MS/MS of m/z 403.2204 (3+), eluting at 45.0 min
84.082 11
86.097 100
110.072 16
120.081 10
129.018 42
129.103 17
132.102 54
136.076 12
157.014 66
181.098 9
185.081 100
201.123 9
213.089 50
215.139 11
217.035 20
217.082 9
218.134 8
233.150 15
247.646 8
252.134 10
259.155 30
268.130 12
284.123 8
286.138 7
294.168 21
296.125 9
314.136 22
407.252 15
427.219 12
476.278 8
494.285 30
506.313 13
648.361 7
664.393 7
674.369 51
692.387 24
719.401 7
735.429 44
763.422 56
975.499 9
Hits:
1. RHISPTAPDTL [99%]
PTMs: none
Molecular formula: C52H86N16O17
Explained intensity: 63%
Backbone bonds with an ion: 7 of 10
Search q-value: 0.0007
Protein: DNA polymerase delta subunit 2 (POLD2, P49005)
Location: 372-382
Protein's organism: Homo sapiens
Precursor neutral mass: 1206.639 Da
Stretches of unproven order: R1-H2, P5-T6, P8-D9
Annotation:
84.082 11 n/a
86.097 100 immonium L/I
110.072 16 immonium H
120.081 10 n/a
129.018 42 n/a
129.103 17 n/a
132.102 54 y1+
136.076 12 n/a
157.014 66 n/a
181.098 9 n/a
185.081 100 n/a
201.123 9 internal-IS
213.089 50 internal-PD
215.139 11 y2-H2O+
217.035 20 n/a
217.082 9 internal-DT
218.134 8 n/a
233.150 15 y2+
247.646 8 b4++
252.134 10 n/a
259.155 30 n/a
268.130 12 internal-SPT-H2O
284.123 8 internal-APD
286.138 7 internal-SPT
294.168 21 b2+
296.125 9 internal-PDT-H2O
314.136 22 internal-PDT
407.252 15 b3+
427.219 12 y4-H2O+
476.278 8 b4-H2O+
494.285 30 b4+
506.313 13 n/a
648.361 7 n/a
664.393 7 a6+
674.369 51 b6-H2O+
692.387 24 b6+
719.401 7 n/a
735.429 44 a7+
763.422 56 b7+
975.499 9 b9+

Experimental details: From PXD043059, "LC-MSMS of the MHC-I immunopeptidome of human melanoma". Sample source (organism): Homo sapiens. Recorded for this sample: extract: MHC class I immunoprecipitated peptides. Digestion protocol: none (no protease). MS used: orbitrap.